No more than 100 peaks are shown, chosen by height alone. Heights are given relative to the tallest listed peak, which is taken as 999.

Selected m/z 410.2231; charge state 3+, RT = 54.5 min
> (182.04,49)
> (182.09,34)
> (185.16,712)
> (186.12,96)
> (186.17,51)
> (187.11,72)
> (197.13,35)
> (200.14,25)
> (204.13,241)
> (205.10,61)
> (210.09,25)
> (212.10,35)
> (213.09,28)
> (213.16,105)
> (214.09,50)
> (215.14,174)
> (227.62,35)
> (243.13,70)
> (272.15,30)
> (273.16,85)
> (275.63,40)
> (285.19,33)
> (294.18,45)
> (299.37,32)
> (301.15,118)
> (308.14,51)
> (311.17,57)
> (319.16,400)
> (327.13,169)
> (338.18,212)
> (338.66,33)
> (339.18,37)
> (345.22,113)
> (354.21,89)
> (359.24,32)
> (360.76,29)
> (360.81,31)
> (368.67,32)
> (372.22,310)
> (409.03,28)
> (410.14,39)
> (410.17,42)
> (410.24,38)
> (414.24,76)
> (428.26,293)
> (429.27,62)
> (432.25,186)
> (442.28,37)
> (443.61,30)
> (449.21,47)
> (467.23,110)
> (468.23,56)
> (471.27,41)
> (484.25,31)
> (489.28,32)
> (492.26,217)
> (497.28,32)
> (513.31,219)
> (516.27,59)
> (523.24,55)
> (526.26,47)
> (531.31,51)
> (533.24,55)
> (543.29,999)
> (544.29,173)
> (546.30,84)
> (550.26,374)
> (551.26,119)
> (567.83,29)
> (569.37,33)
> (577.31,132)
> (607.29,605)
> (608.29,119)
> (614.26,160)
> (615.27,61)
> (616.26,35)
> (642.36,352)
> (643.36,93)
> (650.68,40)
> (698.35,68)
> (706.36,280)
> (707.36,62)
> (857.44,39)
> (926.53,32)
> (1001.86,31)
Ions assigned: y3 319.16 | b4 372.22 | y2 204.13 | y4 432.25 | y3-H2O 301.15 | y2-H2O 186.12 | b4-H2O 354.21 | b3 273.16 | y4-H2O 414.24 | y2-NH3 187.11 | b8 698.35 | y5 531.31 | y9 857.44
Best hit: SGKVPGGDVIN(deam)GK (prob. 99%)
Modified residues: deamidation on N11
Chemical formula: C52H89N15O19
Monoisotopic mass: 1227.6459 Da
Precursor mass error: +1.3 ppm
Explained intensity: 19%
Protein: Isoprenyl synthetase (CT0256, Q8KFR6)
Protein positions: 231-243
Order taken from the database: S1-K3, P5-D8, G12-K13

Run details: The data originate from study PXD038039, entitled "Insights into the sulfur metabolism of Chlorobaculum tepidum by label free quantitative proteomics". Source species: Chlorobaculum tepidum TLS. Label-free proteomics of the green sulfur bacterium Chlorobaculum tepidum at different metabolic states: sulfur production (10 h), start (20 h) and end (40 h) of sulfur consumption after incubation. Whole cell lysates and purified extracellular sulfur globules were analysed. Sample conditions: material: whole cell lysate; time: 20 hours post incubation. Cleaved with trypsin. The experiment used HCD for fragmentation.